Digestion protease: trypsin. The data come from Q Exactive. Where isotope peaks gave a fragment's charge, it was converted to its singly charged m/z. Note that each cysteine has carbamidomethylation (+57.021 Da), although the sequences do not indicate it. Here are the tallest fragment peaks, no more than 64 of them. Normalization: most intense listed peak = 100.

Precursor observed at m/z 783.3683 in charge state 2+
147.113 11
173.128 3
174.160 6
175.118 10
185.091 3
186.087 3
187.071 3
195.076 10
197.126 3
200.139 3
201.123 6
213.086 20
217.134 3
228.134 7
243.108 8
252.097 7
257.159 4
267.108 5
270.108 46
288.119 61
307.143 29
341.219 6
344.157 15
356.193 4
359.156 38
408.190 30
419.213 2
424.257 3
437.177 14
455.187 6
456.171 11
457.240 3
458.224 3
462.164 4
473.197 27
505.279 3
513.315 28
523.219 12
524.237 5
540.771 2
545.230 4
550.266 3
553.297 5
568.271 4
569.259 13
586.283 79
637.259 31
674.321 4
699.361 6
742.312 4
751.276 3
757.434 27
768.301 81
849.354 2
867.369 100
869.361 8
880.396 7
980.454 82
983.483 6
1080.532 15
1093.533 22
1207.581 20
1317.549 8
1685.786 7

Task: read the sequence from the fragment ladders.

The 2+ precursor ion, m/z 783.3683, has neutral mass 1564.722 Da.

y fragments, read from the C-terminus, starting with one water and one proton (19.018):
y1 147.113: +128.095 = K
y2 307.143: +160.030 = C(+57.02)
y3 408.190: +101.047 = T
y4 523.219: +115.029 = D
y5 637.259: +114.040 = N
y6 768.301: +131.042 = M
y7 867.369: +99.068 = V
y8 980.454: +113.085 = L/I
y9 1093.533: +113.079 = L/I
y10 1207.581: +114.048 = N
From the last y ion up to MH+: 358.15 = a gap, left open

b-ion series, N-terminus onward, starting at 1.007 (a proton):
b 288.119: +287.112 = perhaps T + W (order unknown)
b 359.156: +71.037 = A
b 473.197: +114.041 = N
b 586.283: +113.086 = L/I
b 699.361: +113.078 = L/I

Sequence with mass gaps: {287.112}ANLLVMNDTCK. I and L are not distinguished.

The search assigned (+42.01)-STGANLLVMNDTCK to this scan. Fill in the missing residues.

(+42.01)-STG accounts for the 287.112 gap (calc. 287.112).
The peptide's calculated mass is 1564.723 Da.

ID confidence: 99%
Assignments: 867.369 y7; 980.454 y8; 768.301 y6; 586.283 b6; 288.119 b3; 270.108 b3-H2O; 359.156 b4; 637.259 y5; 408.190 y3; 307.143 y2; 473.197 b5; 1093.533 y9; 1207.581 y10; 213.086 b2-H2O; 344.157 int TGAN; 569.259 b6-NH3; 523.219 y4; 147.113 y1; 456.171 b5-NH3; 243.108 int GAN; 228.134 int NL; 455.187 b5-H2O; 699.361 b7; 341.219 int NLL; 568.271 b6-H2O; 462.164 int MNDT; 356.193 int GANL; 186.087 int AN; 200.139 int NL-CO; 751.276 y6-NH3; 849.354 y7-H2O